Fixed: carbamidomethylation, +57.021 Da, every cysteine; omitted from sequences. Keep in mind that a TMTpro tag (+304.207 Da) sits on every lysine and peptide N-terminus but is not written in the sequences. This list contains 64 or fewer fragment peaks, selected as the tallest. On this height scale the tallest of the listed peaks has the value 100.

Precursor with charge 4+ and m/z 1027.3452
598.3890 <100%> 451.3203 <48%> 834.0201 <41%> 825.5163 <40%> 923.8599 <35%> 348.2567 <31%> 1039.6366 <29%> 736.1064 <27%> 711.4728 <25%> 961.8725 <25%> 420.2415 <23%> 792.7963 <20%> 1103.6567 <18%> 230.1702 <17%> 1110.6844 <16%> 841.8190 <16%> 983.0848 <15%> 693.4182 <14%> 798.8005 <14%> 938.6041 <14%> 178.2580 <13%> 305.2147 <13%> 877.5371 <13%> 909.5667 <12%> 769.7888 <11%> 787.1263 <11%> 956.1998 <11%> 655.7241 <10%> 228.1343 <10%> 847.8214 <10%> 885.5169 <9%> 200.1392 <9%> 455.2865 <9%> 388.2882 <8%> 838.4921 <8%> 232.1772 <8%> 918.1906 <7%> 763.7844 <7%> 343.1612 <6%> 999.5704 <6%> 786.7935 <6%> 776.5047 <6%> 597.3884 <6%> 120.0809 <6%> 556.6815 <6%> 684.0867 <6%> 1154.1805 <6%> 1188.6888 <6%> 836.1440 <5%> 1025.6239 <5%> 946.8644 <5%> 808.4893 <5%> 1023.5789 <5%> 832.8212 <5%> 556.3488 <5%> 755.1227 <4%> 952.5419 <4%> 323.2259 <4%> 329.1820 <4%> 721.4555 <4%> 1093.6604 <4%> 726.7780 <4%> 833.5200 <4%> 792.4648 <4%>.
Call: DGKPLKDSPNIQTSFLDNIATLNIFK [0.99]
Calculated monoisotopic mass: 4105.3570 Da
Intensity explained: 71%
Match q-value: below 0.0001
Neutral mass: 4105.352 Da
Residues the ladder does not order: G2-K3, P4-K6, P9-N10, A20-T21
Ions assigned: 120.0809 = imm(F), 200.1392 = int(NI-CO), 228.1343 = int(NI), 305.2147 = intact tag, 329.1820 = int(TLN), 343.1612 = int(LDN), 420.2415 = b1, 451.3203 = y1, 455.2865 = b3^2, 556.3488 = b7^3, 556.6815 = b7^3 13C, 598.3890 = y2, 655.7241 = b10^3, 693.4182 = b11^3, 711.4728 = y3, 736.1064 = b12^3, 769.7888 = b13^3, 776.5047 = b6^2, 798.8005 = b14^3, 808.4893 = y4-NH3, 825.5163 = y4, 834.0201 = b7^2, 847.8214 = b15^3, 877.5371 = b8^2, 885.5169 = b16^3, 909.5667 = b3, 923.8599 = b17^3, 938.6041 = y5, 961.8725 = b18^3, 983.0848 = b10^2, 999.5704 = b19^3, 1093.6604 = y7-NH3, 1103.6567 = b12^2, 1110.6844 = y7, 1154.1805 = b13^2, 1188.6888 = b14-H2O^2

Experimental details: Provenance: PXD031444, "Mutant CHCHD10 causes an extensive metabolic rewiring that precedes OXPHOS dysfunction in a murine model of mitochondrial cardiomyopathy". Material from Mus musculus was analysed. Sample details: material: heart. Protease for the digest: trypsin. How were the spectra acquired? On Orbitrap Fusion Lumos, using HCD.